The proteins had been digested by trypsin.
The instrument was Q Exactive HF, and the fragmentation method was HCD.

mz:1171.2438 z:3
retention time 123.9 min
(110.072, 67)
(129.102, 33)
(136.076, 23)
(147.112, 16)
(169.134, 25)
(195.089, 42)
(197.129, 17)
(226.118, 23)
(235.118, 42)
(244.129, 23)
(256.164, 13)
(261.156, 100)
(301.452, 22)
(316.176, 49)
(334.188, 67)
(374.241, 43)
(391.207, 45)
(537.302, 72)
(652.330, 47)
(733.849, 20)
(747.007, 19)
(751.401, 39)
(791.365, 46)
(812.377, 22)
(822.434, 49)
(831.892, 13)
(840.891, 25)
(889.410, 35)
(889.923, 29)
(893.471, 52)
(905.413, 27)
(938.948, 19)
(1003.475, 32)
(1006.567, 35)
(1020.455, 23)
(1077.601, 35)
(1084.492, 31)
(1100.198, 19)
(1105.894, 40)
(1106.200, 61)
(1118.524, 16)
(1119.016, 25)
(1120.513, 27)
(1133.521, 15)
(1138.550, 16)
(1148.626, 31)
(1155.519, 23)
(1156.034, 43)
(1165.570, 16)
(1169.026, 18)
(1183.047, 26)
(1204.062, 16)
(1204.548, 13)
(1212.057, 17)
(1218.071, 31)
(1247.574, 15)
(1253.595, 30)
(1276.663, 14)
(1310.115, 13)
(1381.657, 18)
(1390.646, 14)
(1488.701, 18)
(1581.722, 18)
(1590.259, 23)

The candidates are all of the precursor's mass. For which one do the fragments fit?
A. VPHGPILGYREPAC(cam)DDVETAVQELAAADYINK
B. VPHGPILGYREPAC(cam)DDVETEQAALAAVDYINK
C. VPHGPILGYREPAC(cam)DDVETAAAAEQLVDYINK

VPHGPILGYREPAC(cam)DDVETEQAALAAVDYINK, option B.

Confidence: very strong
Fragment annotation: y1 (147.112) | y2 (261.156) | y3 (374.241) | y4 (537.302) | y5 (652.330) | y6 (751.401) | y7 (822.434) | y8 (893.471) | y9 (1006.567) | y10 (1077.601) | y11 (1148.626) | b2 (197.129) | b3 (334.188) | b4 (391.207) | b15++ (831.892) | b16++ (889.410) | b17++ (938.948) | b18++ (1003.475) | b20++ (1118.524) | b22++ (1218.071) | b23++ (1253.595) | b24++ (1310.115) | y1-H2O (129.102) | y2-NH3 (244.129) | y25-H2O++ (1390.646) | b3-H2O (316.176) | a2 (169.134) | precursor-NH3+++ (1165.570) | internal HG (195.089) | internal PH (235.118) | internal AAL (256.164) | H immonium (110.072) | Y immonium (136.076)